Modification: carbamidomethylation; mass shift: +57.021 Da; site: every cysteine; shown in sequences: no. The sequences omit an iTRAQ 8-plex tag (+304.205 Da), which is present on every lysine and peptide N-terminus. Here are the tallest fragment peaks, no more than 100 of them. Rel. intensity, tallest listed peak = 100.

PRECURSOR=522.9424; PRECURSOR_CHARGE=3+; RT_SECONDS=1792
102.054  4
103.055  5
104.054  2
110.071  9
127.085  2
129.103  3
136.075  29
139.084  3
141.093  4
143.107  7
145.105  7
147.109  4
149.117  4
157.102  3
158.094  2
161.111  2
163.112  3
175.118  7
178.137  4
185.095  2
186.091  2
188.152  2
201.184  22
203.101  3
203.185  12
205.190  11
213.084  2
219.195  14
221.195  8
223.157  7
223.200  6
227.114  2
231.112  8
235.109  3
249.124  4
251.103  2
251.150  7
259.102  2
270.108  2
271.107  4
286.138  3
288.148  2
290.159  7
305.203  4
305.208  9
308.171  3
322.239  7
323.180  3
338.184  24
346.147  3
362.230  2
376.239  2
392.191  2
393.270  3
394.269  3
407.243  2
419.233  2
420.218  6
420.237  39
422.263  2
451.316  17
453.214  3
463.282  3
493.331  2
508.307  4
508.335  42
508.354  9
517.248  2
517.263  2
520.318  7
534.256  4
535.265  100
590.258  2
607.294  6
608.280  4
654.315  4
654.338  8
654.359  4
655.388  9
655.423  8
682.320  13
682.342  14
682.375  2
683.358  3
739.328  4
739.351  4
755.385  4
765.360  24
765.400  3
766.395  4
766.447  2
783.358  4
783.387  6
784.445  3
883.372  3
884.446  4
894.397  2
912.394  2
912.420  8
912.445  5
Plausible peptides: {"DDFTEFGK": "high, 99%"}
Modifications: only the fixed ones | Formula: C57[13C]14H107N15[15N]2O22 | Calculated mass: 1565.8187 Da | Precursor mass error: -8.5 ppm | Bonds covered: 6 of 7 | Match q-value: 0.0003 | Protein match: Eukaryotic translation initiation factor 3 subunit J (EIF3J, A0ABI8A955) | Location: 152-159 | Taxon: Felis catus | Neutral mass: 1565.805 Da
Assignments: 102.054 (imm E), 420.237 (b1), 451.316 (y1), 508.335 (y2), 517.248 (b2-H2O), 517.263 (prec-NH3(3+)), 535.265 (b2), 654.338 (a3), 755.385 (a4), 765.360 (b4-H2O), 766.447 (y4-H2O), 783.387 (b4), 784.445 (y4), 894.397 (b5-H2O), 912.420 (b5)

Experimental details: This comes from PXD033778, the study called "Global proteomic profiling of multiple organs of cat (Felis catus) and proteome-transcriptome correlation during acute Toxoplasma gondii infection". Sample origin: Felis catus. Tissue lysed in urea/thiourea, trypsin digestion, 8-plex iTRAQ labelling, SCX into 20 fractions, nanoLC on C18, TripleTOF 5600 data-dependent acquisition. Sample conditions: time: 7 days post-infection. Protease used: trypsin. Tandem mass spectra were obtained on TripleTOF 5600.